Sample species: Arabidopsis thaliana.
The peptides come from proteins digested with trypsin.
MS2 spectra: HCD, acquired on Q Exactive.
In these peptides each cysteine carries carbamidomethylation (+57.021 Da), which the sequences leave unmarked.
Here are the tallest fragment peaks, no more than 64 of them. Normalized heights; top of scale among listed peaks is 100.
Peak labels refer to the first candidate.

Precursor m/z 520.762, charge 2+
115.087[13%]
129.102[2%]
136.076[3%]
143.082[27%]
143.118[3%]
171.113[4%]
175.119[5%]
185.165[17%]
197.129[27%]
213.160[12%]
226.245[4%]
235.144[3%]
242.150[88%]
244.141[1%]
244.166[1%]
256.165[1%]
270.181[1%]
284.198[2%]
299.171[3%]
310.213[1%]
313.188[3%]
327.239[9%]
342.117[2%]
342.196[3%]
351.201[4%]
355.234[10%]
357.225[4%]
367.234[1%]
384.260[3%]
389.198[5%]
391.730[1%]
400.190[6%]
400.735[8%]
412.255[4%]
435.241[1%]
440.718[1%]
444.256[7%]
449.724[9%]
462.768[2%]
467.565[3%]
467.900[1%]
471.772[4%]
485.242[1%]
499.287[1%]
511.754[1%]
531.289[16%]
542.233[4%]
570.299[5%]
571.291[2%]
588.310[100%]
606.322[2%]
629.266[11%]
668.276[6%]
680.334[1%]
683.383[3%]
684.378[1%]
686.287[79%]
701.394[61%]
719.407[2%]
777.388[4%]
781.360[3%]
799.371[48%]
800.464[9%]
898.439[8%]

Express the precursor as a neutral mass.
It is 1039.509 Da, since (m/z − 1.00728) × 2 gives that value.

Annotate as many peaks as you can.
y1 +R (175.12) | y2 +S[Phospho] (342.12) | y4 +SL (542.23) | y5 +S (629.27) | y6 +G (686.29) | y7 +L (799.37) | y7^2 (400.19) | y8 +V (898.44) | y8^2 (449.72) | y9^2 +A (485.24) | b2 +AA (143.08) | b3 +V (242.15) | b4 +L (355.23) | b5 +G (412.26) | b6 +S (499.29) | y2-H3PO4 (244.14) | y3-H3PO4 (357.23) | y4-H3PO4 (444.26) | y5-H3PO4 (531.29) | y6-H3PO4 (588.31) | y6-H2O (668.28) | y7-H3PO4 (701.39) | y7-H2O (781.36) | y7-H3PO4^2 (351.20) | y8-H3PO4 (800.46) | y8-H3PO4^2 (400.74) | y8-H2O^2 (440.72) | a2 (115.09) | a4 (327.24) | a5 (384.26) | prec-H3PO4^2 (471.77) | prec-H2O^2 (511.75) | int AV-CO (143.12) | int AV (171.11) | int VL-CO (185.17) | int VL (213.16) | int VLG (270.18) | int AVL (284.20)

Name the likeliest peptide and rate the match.
1. AAVLGSSLS[Phospho]R, 0.98

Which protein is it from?
Pumilio homolog 1 (APUM1, Q9ZW07), residues 249 to 258; the same sequence is also encoded elsewhere (other genes: 13).

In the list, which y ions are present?
y1, y2, y4, y5, y6, y7, y8 and y9.

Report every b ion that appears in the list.
b2, b3, b4, b5 and b6.